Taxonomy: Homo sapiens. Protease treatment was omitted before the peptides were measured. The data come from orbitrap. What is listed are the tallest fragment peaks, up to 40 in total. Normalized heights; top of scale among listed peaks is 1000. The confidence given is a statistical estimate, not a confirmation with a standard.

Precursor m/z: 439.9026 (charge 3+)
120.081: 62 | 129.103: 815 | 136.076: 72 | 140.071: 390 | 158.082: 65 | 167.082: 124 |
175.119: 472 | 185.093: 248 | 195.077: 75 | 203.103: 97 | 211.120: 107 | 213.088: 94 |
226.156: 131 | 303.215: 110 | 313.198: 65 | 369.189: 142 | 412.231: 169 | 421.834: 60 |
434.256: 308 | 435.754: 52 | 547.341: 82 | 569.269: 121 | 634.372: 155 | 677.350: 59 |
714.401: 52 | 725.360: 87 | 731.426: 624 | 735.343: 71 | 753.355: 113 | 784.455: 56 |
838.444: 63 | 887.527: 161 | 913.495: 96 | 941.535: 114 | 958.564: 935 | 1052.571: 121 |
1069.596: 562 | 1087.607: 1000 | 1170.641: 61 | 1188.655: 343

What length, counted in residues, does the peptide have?
The peptide has 11 residues.

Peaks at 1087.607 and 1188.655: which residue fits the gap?
That is a gap of 101.048, so it matches threonine (T) (residue mass 101.048).

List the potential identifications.
ETEARPSIMKR
Reliability: firm
Lower-ranked matches: none found

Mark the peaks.
int(PS-H2O) at 167.08 | y1 at 175.12 | int(PS) at 185.09 | a2 at 203.10 | b2-H2O at 213.09 | y2 at 303.22 | int(ARPS) at 412.23 | y3 at 434.26 | y7-NH3 2+ at 435.75 | y4 at 547.34 | b5-H2O at 569.27 | y5 at 634.37 | y6-NH3 at 714.40 | y6 at 731.43 | b7-H2O at 753.36 | y7 at 887.53 | y8-NH3 at 941.54 | y8 at 958.56 | y9-H2O at 1069.60 | y9 at 1087.61 | y10-H2O at 1170.64 | y10 at 1188.66

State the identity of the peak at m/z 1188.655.
Ion: y10. m/z: 1188.655. Corresponds to the last 10 residues (TEARPSIMKR), charge 1+.